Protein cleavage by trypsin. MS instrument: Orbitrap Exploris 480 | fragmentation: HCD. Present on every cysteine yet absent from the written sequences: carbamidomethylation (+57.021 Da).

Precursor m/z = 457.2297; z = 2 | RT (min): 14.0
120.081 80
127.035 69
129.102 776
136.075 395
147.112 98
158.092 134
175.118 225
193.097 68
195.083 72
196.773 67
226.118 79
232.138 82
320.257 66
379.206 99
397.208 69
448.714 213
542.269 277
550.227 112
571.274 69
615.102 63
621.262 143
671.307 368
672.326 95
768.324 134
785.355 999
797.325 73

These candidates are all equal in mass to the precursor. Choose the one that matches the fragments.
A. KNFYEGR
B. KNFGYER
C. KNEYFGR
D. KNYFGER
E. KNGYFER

C, that is, KNEYFGR. Count of matched b and y ions: 4 for A, 3 for B, 6 for C, 3 for D and 3 for E.

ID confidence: confident
Annotation: {"y6": 785.355, "imm Y": 136.075, "y5": 671.307, "y4": 542.269, "y1": 175.118, "parent-NH3²⁺": 448.714, "y1-NH3": 158.092, "y6-NH3": 768.324, "y3": 379.206, "y2": 232.138, "imm F": 120.081, "b2-NH3": 226.118}